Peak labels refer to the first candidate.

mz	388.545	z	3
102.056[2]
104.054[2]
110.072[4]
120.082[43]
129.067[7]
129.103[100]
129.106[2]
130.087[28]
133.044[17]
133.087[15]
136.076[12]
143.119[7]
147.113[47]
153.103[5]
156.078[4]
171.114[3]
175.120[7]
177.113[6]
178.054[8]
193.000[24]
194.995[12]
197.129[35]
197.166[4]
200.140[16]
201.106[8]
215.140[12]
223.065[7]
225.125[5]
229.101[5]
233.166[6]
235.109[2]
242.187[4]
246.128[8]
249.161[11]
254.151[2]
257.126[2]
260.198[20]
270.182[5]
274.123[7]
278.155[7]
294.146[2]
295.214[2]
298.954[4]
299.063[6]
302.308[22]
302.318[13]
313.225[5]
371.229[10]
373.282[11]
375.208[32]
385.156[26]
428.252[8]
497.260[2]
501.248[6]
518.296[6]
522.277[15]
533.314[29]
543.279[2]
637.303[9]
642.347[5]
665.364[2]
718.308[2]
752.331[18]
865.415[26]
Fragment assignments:
  104.054 imm M
  120.082 imm F
  129.103 y(1)-H2O
  130.087 y(1)-NH3
  143.119 a(2)
  147.113 y(1)
  153.103 b(2)-H2O
  171.114 b(2)
  278.155 y(2)
  313.225 internal-AKL
  375.208 y(3)
  428.252 internal-AKLD
  497.260 y(8)(2+)
  522.277 y(4)
  637.303 y(5)
  642.347 b(6)
  752.331 y(6)
  865.415 y(7)
Sequences that fit:
  VAKLDDFPMK, confident
Chemical formula: C53H86N12O15S
Calculated monoisotopic mass: 1162.6056 Da
Matched intensity: 46%
Bond coverage: 8 of 9
Protein: Protein-arginine deiminase (PADI6, A0AAA9TGP5)
Precursor neutral mass: 1162.613 Da
Order taken from the database: V1-A2

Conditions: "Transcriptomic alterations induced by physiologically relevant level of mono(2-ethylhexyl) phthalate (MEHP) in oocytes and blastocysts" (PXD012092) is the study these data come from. Species of origin: Bos taurus. The sample: material: in vitro matured oocytes (pool of 200). enzyme=trypsin. Spectra were acquired on Q Exactive.